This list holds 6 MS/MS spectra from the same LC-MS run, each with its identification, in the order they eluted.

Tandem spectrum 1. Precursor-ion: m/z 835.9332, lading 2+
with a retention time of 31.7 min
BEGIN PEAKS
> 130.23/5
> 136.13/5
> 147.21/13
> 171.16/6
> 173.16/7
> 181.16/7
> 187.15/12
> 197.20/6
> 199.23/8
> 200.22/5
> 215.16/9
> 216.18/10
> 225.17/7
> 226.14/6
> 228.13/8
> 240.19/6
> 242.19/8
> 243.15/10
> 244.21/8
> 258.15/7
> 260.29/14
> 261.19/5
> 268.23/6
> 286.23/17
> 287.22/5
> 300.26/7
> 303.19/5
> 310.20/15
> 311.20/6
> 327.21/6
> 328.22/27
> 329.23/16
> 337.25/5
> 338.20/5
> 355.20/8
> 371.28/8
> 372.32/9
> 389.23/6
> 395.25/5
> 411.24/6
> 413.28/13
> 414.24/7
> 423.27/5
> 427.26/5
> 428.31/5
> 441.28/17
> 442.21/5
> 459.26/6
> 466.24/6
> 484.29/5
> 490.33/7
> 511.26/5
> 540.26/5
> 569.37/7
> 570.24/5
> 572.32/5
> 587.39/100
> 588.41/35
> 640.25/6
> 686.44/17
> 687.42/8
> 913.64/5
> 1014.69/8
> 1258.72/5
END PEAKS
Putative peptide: DGLQNETNIVPTEIK
Certainty: near certain, 99%
Molecular formula: C71H119N19O27; Error: -0.3 ppm; Share of listed intensity explained: 49%; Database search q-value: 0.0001
Assigned peaks:
BEGIN PEAKS
> 130.23/5 <y_1-NH3>
> 136.13/5 <none>
> 147.21/13 <y_1>
> 171.16/6 <none>
> 173.16/7 <b_2>
> 181.16/7 <none>
> 187.15/12 <none>
> 197.20/6 <none>
> 199.23/8 <none>
> 200.22/5 <none>
> 215.16/9 <none>
> 216.18/10 <none>
> 225.17/7 <none>
> 226.14/6 <none>
> 228.13/8 <none>
> 240.19/6 <none>
> 242.19/8 <y_2-H2O>
> 243.15/10 <none>
> 244.21/8 <none>
> 258.15/7 <a_3>
> 260.29/14 <y_2>
> 261.19/5 <none>
> 268.23/6 <b_3-H2O>
> 286.23/17 <b_3>
> 287.22/5 <none>
> 300.26/7 <none>
> 303.19/5 <none>
> 310.20/15 <none>
> 311.20/6 <none>
> 327.21/6 <none>
> 328.22/27 <none>
> 329.23/16 <none>
> 337.25/5 <none>
> 338.20/5 <none>
> 355.20/8 <none>
> 371.28/8 <y_3-H2O>
> 372.32/9 <y_3-NH3>
> 389.23/6 <y_3>
> 395.25/5 <none>
> 411.24/6 <none>
> 413.28/13 <none>
> 414.24/7 <b_4>
> 423.27/5 <none>
> 427.26/5 <none>
> 428.31/5 <none>
> 441.28/17 <none>
> 442.21/5 <none>
> 459.26/6 <none>
> 466.24/6 <none>
> 484.29/5 <none>
> 490.33/7 <y_4>
> 511.26/5 <b_5-NH3>
> 540.26/5 <none>
> 569.37/7 <y_5-H2O>
> 570.24/5 <none>
> 572.32/5 <none>
> 587.39/100 <y_5>
> 588.41/35 <y_5 M+1>
> 640.25/6 <b_6-NH3>
> 686.44/17 <y_6>
> 687.42/8 <y_6 M+1>
> 913.64/5 <y_8>
> 1014.69/8 <y_9>
> 1258.72/5 <none>
END PEAKS

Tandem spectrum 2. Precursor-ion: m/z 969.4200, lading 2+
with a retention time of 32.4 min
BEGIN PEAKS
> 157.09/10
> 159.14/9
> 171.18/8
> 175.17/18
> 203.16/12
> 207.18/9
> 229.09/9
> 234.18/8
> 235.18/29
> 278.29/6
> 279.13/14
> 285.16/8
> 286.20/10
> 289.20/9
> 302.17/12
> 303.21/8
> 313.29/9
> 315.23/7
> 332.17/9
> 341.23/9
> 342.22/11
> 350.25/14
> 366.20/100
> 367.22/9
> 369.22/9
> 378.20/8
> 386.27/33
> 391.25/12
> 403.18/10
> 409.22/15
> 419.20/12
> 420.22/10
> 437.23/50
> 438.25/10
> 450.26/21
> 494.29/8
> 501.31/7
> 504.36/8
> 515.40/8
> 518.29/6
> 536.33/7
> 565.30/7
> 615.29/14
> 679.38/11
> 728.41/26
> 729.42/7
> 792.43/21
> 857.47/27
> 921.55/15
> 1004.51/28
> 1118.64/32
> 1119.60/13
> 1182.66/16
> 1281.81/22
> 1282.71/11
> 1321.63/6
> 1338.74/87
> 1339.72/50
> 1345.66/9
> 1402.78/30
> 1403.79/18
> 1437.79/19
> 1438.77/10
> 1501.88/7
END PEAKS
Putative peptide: SDYAVGYNFELNDM[+15.9949]QR
Certainty: near certain, 99%
Molecular formula: C83H120N22O30S; Error: -0.4 ppm; Share of listed intensity explained: 42%; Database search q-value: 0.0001
Assigned peaks:
BEGIN PEAKS
> 157.09/10 <y_1-H2O>
> 159.14/9 <none>
> 171.18/8 <none>
> 175.17/18 <y_1 or a_2>
> 203.16/12 <b_2>
> 207.18/9 <none>
> 229.09/9 <none>
> 234.18/8 <none>
> 235.18/29 <none>
> 278.29/6 <none>
> 279.13/14 <none>
> 285.16/8 <y_2-H2O>
> 286.20/10 <y_2-NH3>
> 289.20/9 <none>
> 302.17/12 <none>
> 303.21/8 <y_2>
> 313.29/9 <none>
> 315.23/7 <none>
> 332.17/9 <none>
> 341.23/9 <none>
> 342.22/11 <none>
> 350.25/14 <none>
> 366.20/100 <b_3>
> 367.22/9 <b_3 M+1>
> 369.22/9 <none>
> 378.20/8 <none>
> 386.27/33 <none>
> 391.25/12 <none>
> 403.18/10 <none>
> 409.22/15 <a_4>
> 419.20/12 <b_4-H2O>
> 420.22/10 <none>
> 437.23/50 <b_4>
> 438.25/10 <b_4 M+1>
> 450.26/21 <y_3>
> 494.29/8 <none>
> 501.31/7 <none>
> 504.36/8 <none>
> 515.40/8 <none>
> 518.29/6 <b_5-H2O>
> 536.33/7 <b_5>
> 565.30/7 <none>
> 615.29/14 <none>
> 679.38/11 <y_5>
> 728.41/26 <a_7>
> 729.42/7 <none>
> 792.43/21 <y_6>
> 857.47/27 <none>
> 921.55/15 <y_7>
> 1004.51/28 <none>
> 1118.64/32 <none>
> 1119.60/13 <none>
> 1182.66/16 <y_9>
> 1281.81/22 <none>
> 1282.71/11 <none>
> 1321.63/6 <none>
> 1338.74/87 <none>
> 1339.72/50 <none>
> 1345.66/9 <y_10>
> 1402.78/30 <y_11>
> 1403.79/18 <y_11 M+1>
> 1437.79/19 <none>
> 1438.77/10 <none>
> 1501.88/7 <y_12>
END PEAKS

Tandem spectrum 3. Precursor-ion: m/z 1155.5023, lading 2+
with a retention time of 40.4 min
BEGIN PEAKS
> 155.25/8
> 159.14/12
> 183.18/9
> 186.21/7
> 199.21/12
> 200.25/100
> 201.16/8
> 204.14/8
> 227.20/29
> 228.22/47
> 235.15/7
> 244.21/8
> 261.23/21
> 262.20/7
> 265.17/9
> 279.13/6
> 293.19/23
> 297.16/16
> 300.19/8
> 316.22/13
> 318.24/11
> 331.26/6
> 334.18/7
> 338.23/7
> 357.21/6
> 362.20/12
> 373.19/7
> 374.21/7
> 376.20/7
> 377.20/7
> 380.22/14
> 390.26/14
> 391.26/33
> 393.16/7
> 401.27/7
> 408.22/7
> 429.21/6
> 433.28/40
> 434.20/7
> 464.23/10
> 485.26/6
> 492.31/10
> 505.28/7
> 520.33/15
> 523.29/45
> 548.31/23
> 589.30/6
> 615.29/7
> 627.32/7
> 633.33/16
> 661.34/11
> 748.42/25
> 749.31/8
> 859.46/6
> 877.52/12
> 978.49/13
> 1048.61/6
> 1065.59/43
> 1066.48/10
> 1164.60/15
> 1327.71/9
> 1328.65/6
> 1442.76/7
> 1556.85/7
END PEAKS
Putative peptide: NIYESFNDYVSTESLDGDNK
Certainty: near certain, 99%
Molecular formula: C99H144N24O40; Error: -3.1 ppm; Share of listed intensity explained: 56%; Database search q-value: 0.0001
Assigned peaks:
BEGIN PEAKS
> 155.25/8 <none>
> 159.14/12 <none>
> 183.18/9 <none>
> 186.21/7 <none>
> 199.21/12 <none>
> 200.25/100 <a_2>
> 201.16/8 <none>
> 204.14/8 <none>
> 227.20/29 <none>
> 228.22/47 <b_2>
> 235.15/7 <none>
> 244.21/8 <y_2-NH3>
> 261.23/21 <y_2>
> 262.20/7 <none>
> 265.17/9 <none>
> 279.13/6 <none>
> 293.19/23 <none>
> 297.16/16 <none>
> 300.19/8 <none>
> 316.22/13 <none>
> 318.24/11 <none>
> 331.26/6 <none>
> 334.18/7 <none>
> 338.23/7 <none>
> 357.21/6 <none>
> 362.20/12 <none>
> 373.19/7 <b_3-H2O>
> 374.21/7 <none>
> 376.20/7 <y_3>
> 377.20/7 <none>
> 380.22/14 <none>
> 390.26/14 <none>
> 391.26/33 <b_3>
> 393.16/7 <none>
> 401.27/7 <none>
> 408.22/7 <none>
> 429.21/6 <none>
> 433.28/40 <y_4>
> 434.20/7 <y_4 M+1>
> 464.23/10 <none>
> 485.26/6 <none>
> 492.31/10 <a_4>
> 505.28/7 <none>
> 520.33/15 <b_4>
> 523.29/45 <none>
> 548.31/23 <y_5>
> 589.30/6 <b_5-H2O>
> 615.29/7 <none>
> 627.32/7 <none>
> 633.33/16 <none>
> 661.34/11 <y_6>
> 748.42/25 <y_7>
> 749.31/8 <y_7 M+1>
> 859.46/6 <y_8-H2O>
> 877.52/12 <y_8>
> 978.49/13 <y_9>
> 1048.61/6 <y_10-NH3>
> 1065.59/43 <y_10>
> 1066.48/10 <y_10 M+1>
> 1164.60/15 <y_11>
> 1327.71/9 <y_12>
> 1328.65/6 <y_12 M+1>
> 1442.76/7 <y_13>
> 1556.85/7 <y_14>
END PEAKS

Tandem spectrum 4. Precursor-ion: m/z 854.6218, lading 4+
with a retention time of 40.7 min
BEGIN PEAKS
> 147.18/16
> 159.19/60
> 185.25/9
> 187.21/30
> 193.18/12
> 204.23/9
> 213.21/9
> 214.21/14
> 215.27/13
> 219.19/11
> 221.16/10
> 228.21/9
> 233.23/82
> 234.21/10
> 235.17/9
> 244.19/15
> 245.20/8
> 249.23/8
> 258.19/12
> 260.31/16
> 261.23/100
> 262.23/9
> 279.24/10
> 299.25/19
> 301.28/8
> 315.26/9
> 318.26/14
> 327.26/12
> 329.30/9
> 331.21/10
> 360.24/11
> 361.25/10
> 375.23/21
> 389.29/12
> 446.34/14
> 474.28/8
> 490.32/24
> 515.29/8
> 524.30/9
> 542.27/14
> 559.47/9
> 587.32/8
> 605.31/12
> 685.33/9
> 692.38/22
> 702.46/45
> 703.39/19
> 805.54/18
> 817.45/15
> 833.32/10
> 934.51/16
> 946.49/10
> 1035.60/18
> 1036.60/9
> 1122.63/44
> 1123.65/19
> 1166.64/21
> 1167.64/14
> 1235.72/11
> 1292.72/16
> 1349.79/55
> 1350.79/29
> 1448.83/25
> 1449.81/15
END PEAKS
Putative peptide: YGSYAYQPYNENTGADGIWVGYEDPDTAGNK
Certainty: very likely, 90%
Molecular formula: C152H207N37O54; Error: -0.2 ppm; Share of listed intensity explained: 39%; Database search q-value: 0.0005
Assigned peaks:
BEGIN PEAKS
> 147.18/16 <y_1>
> 159.19/60 <immonium W>
> 185.25/9 <none>
> 187.21/30 <none>
> 193.18/12 <a_2>
> 204.23/9 <none>
> 213.21/9 <none>
> 214.21/14 <none>
> 215.27/13 <none>
> 219.19/11 <none>
> 221.16/10 <b_2>
> 228.21/9 <none>
> 233.23/82 <none>
> 234.21/10 <none>
> 235.17/9 <none>
> 244.19/15 <y_2-NH3>
> 245.20/8 <none>
> 249.23/8 <none>
> 258.19/12 <none>
> 260.31/16 <none>
> 261.23/100 <y_2>
> 262.23/9 <none>
> 279.24/10 <none>
> 299.25/19 <none>
> 301.28/8 <none>
> 315.26/9 <none>
> 318.26/14 <y_3>
> 327.26/12 <none>
> 329.30/9 <none>
> 331.21/10 <none>
> 360.24/11 <none>
> 361.25/10 <none>
> 375.23/21 <none>
> 389.29/12 <y_4>
> 446.34/14 <none>
> 474.28/8 <none>
> 490.32/24 <y_5>
> 515.29/8 <none>
> 524.30/9 <b_5-H2O>
> 542.27/14 <b_5>
> 559.47/9 <none>
> 587.32/8 <y_6-H2O>
> 605.31/12 <y_6>
> 685.33/9 <y_7-NH3>
> 692.38/22 <none>
> 702.46/45 <y_7>
> 703.39/19 <y_7 M+1>
> 805.54/18 <none>
> 817.45/15 <y_8>
> 833.32/10 <b_7>
> 934.51/16 <none>
> 946.49/10 <y_9>
> 1035.60/18 <none>
> 1036.60/9 <none>
> 1122.63/44 <none>
> 1123.65/19 <none>
> 1166.64/21 <y_11>
> 1167.64/14 <y_11 M+1>
> 1235.72/11 <b_22++>
> 1292.72/16 <none>
> 1349.79/55 <none>
> 1350.79/29 <none>
> 1448.83/25 <none>
> 1449.81/15 <none>
END PEAKS

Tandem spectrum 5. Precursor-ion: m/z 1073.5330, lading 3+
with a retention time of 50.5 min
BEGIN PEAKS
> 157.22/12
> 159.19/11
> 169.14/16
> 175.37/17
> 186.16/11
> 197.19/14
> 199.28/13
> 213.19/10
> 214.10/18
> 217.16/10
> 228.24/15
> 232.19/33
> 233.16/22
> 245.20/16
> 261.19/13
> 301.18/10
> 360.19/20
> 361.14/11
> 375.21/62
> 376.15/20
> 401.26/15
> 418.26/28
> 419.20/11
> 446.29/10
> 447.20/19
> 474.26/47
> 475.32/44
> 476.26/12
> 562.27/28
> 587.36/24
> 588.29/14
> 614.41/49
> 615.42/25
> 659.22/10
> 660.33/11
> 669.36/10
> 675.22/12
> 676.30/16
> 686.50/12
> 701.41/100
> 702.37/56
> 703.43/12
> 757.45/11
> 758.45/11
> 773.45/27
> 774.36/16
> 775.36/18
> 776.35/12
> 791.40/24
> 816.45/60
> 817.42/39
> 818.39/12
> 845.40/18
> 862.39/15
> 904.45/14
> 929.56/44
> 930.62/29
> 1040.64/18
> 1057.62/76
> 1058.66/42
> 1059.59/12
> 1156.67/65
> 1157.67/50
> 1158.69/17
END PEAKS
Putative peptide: EGMPYNVLVVVSPFDDSNVVQIDSPVWGR
Certainty: very likely, 90%
Molecular formula: C145H220N36O45S; Error: +0.5 ppm; Share of listed intensity explained: 52%; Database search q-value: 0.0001
Assigned peaks:
BEGIN PEAKS
> 157.22/12 <none>
> 159.19/11 <immonium W>
> 169.14/16 <b_2-H2O>
> 175.37/17 <none>
> 186.16/11 <none>
> 197.19/14 <none>
> 199.28/13 <none>
> 213.19/10 <none>
> 214.10/18 <none>
> 217.16/10 <none>
> 228.24/15 <none>
> 232.19/33 <y_2>
> 233.16/22 <none>
> 245.20/16 <none>
> 261.19/13 <none>
> 301.18/10 <none>
> 360.19/20 <none>
> 361.14/11 <none>
> 375.21/62 <none>
> 376.15/20 <none>
> 401.26/15 <y_3-NH3>
> 418.26/28 <y_3>
> 419.20/11 <none>
> 446.29/10 <none>
> 447.20/19 <none>
> 474.26/47 <none>
> 475.32/44 <none>
> 476.26/12 <none>
> 562.27/28 <none>
> 587.36/24 <none>
> 588.29/14 <none>
> 614.41/49 <y_5>
> 615.42/25 <y_5 M+1>
> 659.22/10 <none>
> 660.33/11 <none>
> 669.36/10 <none>
> 675.22/12 <none>
> 676.30/16 <none>
> 686.50/12 <none>
> 701.41/100 <y_6>
> 702.37/56 <y_6 M+1>
> 703.43/12 <none>
> 757.45/11 <none>
> 758.45/11 <none>
> 773.45/27 <b_7-H2O>
> 774.36/16 <none>
> 775.36/18 <none>
> 776.35/12 <none>
> 791.40/24 <b_7>
> 816.45/60 <y_7>
> 817.42/39 <y_7 M+1>
> 818.39/12 <none>
> 845.40/18 <none>
> 862.39/15 <none>
> 904.45/14 <b_8>
> 929.56/44 <y_8>
> 930.62/29 <y_8 M+1>
> 1040.64/18 <none>
> 1057.62/76 <y_9>
> 1058.66/42 <y_9 M+1>
> 1059.59/12 <none>
> 1156.67/65 <y_10>
> 1157.67/50 <y_10 M+1>
> 1158.69/17 <none>
END PEAKS

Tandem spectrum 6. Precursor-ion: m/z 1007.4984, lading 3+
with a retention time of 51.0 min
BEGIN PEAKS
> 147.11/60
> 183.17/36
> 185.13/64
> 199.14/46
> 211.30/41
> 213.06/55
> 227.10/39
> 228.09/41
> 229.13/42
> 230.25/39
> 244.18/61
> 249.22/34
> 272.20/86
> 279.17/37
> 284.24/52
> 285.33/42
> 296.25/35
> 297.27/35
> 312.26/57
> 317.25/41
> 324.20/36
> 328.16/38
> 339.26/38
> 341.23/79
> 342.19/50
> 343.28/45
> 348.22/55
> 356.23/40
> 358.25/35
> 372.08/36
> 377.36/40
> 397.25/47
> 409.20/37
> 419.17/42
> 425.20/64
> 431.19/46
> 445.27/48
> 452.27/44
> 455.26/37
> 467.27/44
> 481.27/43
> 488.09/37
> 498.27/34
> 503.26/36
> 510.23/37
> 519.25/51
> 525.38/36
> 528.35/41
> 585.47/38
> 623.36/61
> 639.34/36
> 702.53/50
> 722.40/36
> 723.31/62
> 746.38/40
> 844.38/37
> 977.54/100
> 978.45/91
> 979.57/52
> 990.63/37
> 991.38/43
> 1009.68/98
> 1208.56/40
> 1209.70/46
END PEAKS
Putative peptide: DPDPVVVLENEILYGVQYPMSDEALSK
Certainty: very likely, 90%
Molecular formula: C135H210N30O46S; Error: -0.1 ppm; Share of listed intensity explained: 16%; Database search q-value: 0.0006
Assigned peaks:
BEGIN PEAKS
> 147.11/60 <y_1>
> 183.17/36 <none>
> 185.13/64 <a_2>
> 199.14/46 <none>
> 211.30/41 <none>
> 213.06/55 <b_2>
> 227.10/39 <none>
> 228.09/41 <none>
> 229.13/42 <none>
> 230.25/39 <none>
> 244.18/61 <none>
> 249.22/34 <none>
> 272.20/86 <none>
> 279.17/37 <none>
> 284.24/52 <none>
> 285.33/42 <none>
> 296.25/35 <none>
> 297.27/35 <none>
> 312.26/57 <none>
> 317.25/41 <none>
> 324.20/36 <none>
> 328.16/38 <b_3>
> 339.26/38 <none>
> 341.23/79 <none>
> 342.19/50 <none>
> 343.28/45 <none>
> 348.22/55 <none>
> 356.23/40 <none>
> 358.25/35 <none>
> 372.08/36 <none>
> 377.36/40 <none>
> 397.25/47 <none>
> 409.20/37 <none>
> 419.17/42 <none>
> 425.20/64 <b_4>
> 431.19/46 <none>
> 445.27/48 <none>
> 452.27/44 <none>
> 455.26/37 <none>
> 467.27/44 <none>
> 481.27/43 <none>
> 488.09/37 <none>
> 498.27/34 <none>
> 503.26/36 <none>
> 510.23/37 <none>
> 519.25/51 <none>
> 525.38/36 <none>
> 528.35/41 <none>
> 585.47/38 <none>
> 623.36/61 <b_6>
> 639.34/36 <none>
> 702.53/50 <none>
> 722.40/36 <b_7>
> 723.31/62 <none>
> 746.38/40 <none>
> 844.38/37 <none>
> 977.54/100 <y_9>
> 978.45/91 <none>
> 979.57/52 <none>
> 990.63/37 <none>
> 991.38/43 <none>
> 1009.68/98 <none>
> 1208.56/40 <none>
> 1209.70/46 <none>
END PEAKS

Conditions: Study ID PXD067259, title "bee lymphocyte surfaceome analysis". The biological material was derived from Apis mellifera. The sample: material: hemocytes; extract: cell-surface tryptic shaving peptides. The digest was prepared with trypsin. Acquired on Orbitrap Exploris 240 with HCD. Fragment masses are of low resolution, good to about 0.5 m/z.